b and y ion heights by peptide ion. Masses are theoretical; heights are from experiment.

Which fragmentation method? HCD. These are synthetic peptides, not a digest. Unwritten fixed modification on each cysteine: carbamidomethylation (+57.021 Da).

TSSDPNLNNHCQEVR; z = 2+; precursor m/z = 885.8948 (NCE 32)
175.12 = 8 = y1
189.09 = 7 = b2
274.19 = 12 = y2
391.15 = 11 = b4
531.29 = 7 = y4
642.30 = 5 = y10^2+
690.83 = 100 = y11^2+
691.32 = 62 = y5
748.34 = 8 = y12^2+
791.85 = 11 = y13^2+
798.84 = 4 = b14^2+
828.38 = 12 = y6
942.42 = 12 = y7
943.41 = 6 = b9
1056.46 = 23 = y8
1283.59 = 6 = y10
1380.64 = 14 = y11

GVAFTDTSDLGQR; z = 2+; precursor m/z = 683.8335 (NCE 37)
157.10 = 84 = b2
175.12 = 18 = y1
228.13 = 62 = b3
360.20 = 22 = y3
473.28 = 80 = y4
588.31 = 16 = y5
675.34 = 33 = y6
776.39 = 85 = y7
891.42 = 59 = y8
992.46 = 100 = y9
1139.53 = 33 = y10
1210.57 = 17 = y11

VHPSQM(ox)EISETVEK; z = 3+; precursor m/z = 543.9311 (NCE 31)
147.11 = 9 = y1
237.13 = 41 = b2
275.14 = 5 = b5^2+
276.16 = 12 = y2
334.19 = 1 = b3
348.66 = 19 = b6^2+
375.22 = 5 = y3
403.22 = 1 = y7^2+
413.18 = 14 = b7^2+
421.22 = 2 = b4
476.27 = 14 = y4
513.24 = 1 = b9^2+
549.28 = 24 = b5
605.31 = 11 = y5
692.35 = 100 = y6
696.31 = 14 = b6
697.33 = 13 = y12^2+
805.43 = 23 = y7
825.36 = 34 = b7
934.47 = 11 = y8
938.44 = 1 = b8

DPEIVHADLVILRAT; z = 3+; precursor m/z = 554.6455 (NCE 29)
120.07 = 2 = y1
191.10 = 1 = y2
213.09 = 16 = b2
230.65 = 1 = y4^2+
287.19 = 12 = y5^2+
336.72 = 3 = y6^2+
342.13 = 21 = b3
346.17 = 5 = b6^2+
347.20 = 11 = y3
381.69 = 15 = b7^2+
393.27 = 1 = y7^2+
439.21 = 22 = b8^2+
455.21 = 6 = b4
460.29 = 54 = y4
495.75 = 13 = b9^2+
545.28 = 4 = b10^2+
554.28 = 5 = b5
554.83 = 31 = y10^2+
573.37 = 100 = y5
601.82 = 1 = b11^2+
604.36 = 17 = y11^2+
660.90 = 15 = y12^2+
672.44 = 29 = y6
691.34 = 3 = b6
725.42 = 32 = y13^2+
736.42 = 1 = b13^2+
762.38 = 4 = b7
771.94 = 1 = b14^2+
773.95 = 3 = y14^2+
785.52 = 9 = y7
877.41 = 13 = b8
900.55 = 10 = y8
971.59 = 10 = y9
990.49 = 19 = b9
1089.56 = 7 = b10
1108.65 = 3 = y10
1202.64 = 1 = b11
1207.72 = 1 = y11

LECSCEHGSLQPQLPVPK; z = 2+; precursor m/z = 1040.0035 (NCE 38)
147.11 = 13 = y1
243.13 = 6 = b2
244.17 = 100 = y2
403.16 = 2 = b3
440.29 = 19 = y4
490.20 = 2 = b4
530.69 = 2 = b9^2+
553.37 = 6 = y5
651.27 = 3 = b11^2+
699.79 = 5 = b12^2+
778.48 = 17 = y7
916.33 = 13 = b7
973.35 = 10 = b8
1060.38 = 16 = b9
1163.68 = 3 = y11
1173.47 = 15 = b10
1301.52 = 34 = b11
1526.64 = 3 = b13

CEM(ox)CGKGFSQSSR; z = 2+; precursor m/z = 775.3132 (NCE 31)
175.12 = 7 = y1
290.08 = 24 = b2
349.18 = 9 = y3
437.12 = 24 = b3
564.27 = 13 = y5
630.78 = 38 = y11^2+
711.34 = 9 = y6
768.36 = 100 = y7
896.46 = 12 = y8
953.48 = 45 = y9
1113.51 = 27 = y10

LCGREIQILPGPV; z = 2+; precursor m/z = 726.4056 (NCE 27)
215.14 = 33 = y2
272.16 = 9 = y3
274.12 = 1 = b2
369.21 = 94 = y4
429.22 = 4 = b7^2+
482.30 = 12 = y5
485.76 = 6 = b8^2+
542.30 = 2 = b9^2+
590.83 = 1 = b10^2+
616.29 = 1 = b5
619.34 = 1 = b11^2+
729.37 = 2 = b6
857.43 = 4 = b7
970.51 = 16 = b8
1083.60 = 100 = b9
1178.69 = 1 = y11
1237.67 = 6 = b11

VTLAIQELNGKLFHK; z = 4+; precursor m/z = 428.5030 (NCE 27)
147.11 = 39 = y1
201.12 = 43 = b2
284.17 = 15 = y2
314.21 = 31 = b3
319.53 = 6 = y8^3+
365.22 = 17 = y6^2+
385.24 = 100 = b4
422.25 = 24 = y7^2+
431.24 = 12 = y3
478.79 = 35 = y8^2+
498.33 = 12 = b5
543.31 = 45 = y9^2+
544.32 = 25 = y4
607.34 = 34 = y10^2+
663.88 = 19 = y11^2+
699.40 = 19 = y12^2+
729.44 = 18 = y6